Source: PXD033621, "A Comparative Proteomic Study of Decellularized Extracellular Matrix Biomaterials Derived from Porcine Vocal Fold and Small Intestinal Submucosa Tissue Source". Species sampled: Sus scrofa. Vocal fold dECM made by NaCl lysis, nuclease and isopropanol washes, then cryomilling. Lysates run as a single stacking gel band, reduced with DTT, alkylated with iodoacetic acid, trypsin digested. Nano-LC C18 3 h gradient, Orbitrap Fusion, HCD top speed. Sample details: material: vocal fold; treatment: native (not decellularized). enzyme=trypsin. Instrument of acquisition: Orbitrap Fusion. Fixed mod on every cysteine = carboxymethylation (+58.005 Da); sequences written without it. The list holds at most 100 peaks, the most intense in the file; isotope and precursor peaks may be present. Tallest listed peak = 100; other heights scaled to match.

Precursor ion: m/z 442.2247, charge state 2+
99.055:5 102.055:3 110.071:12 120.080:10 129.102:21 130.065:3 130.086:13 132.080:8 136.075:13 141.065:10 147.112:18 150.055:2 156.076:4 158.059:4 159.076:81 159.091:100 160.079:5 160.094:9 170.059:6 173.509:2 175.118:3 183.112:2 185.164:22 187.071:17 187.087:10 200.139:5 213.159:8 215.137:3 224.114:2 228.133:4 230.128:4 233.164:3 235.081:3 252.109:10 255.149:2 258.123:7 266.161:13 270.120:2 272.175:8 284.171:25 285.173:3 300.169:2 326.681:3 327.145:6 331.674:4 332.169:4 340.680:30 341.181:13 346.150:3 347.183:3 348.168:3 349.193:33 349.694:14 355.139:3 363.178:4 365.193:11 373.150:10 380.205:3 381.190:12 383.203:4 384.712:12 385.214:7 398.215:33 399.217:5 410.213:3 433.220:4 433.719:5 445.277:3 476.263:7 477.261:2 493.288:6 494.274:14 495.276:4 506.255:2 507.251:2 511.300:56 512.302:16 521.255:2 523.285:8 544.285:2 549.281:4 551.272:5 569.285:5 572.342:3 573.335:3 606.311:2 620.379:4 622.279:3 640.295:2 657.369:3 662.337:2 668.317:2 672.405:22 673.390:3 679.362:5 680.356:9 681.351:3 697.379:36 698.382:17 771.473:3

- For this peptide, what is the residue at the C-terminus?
  Residue: lysine (K).

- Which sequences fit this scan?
  DAWLNHK
Assignment confidence: 0.99

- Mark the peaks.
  {"147.11": "y1", "284.17": "y2", "398.22": "y3", "511.30": "y4", "697.38": "y5", "349.19": "y5(2+)", "384.71": "y6(2+)", "187.07": "b2", "373.15": "b3", "129.10": "y1-18", "130.09": "y1-17", "266.16": "y2-18", "380.21": "y3-18", "381.19": "y3-17", "493.29": "y4-18", "494.27": "y4-17", "680.36": "y5-17", "340.68": "y5-17(2+)", "355.14": "b3-18", "159.08": "a2", "433.22": "p-18(2+)", "200.14": "internal LN-28", "224.11": "internal NH-28", "228.13": "internal LN", "230.13": "internal AW-28", "252.11": "internal NH", "258.12": "internal AW", "272.18": "internal WL-28", "300.17": "internal WL", "365.19": "internal LNH", "551.27": "internal WLNH", "110.07": "immonium H", "159.09": "immonium W", "160.08": "a2 13C", "160.09": "immonium W 13C", "285.17": "y2 13C", "341.18": "y5-17(2+) 13C", "349.69": "y5(2+) 13C", "385.21": "y6(2+) 13C", "399.22": "y3 13C", "495.28": "y4-17 13C", "512.30": "y4 13C", "698.38": "y5 13C"}

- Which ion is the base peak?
  The ion observed at m/z 159.091 is immonium W. It represents the immonium ion of tryptophan.

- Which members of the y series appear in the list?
  y1, y2, y3, y4, y5 and y6.

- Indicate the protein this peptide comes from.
  [histone H3]-lysine(4) N-trimethyltransferase (A0A8D0IWG3), residues 130 to 136; the same sequence is also encoded elsewhere (other genes: 12).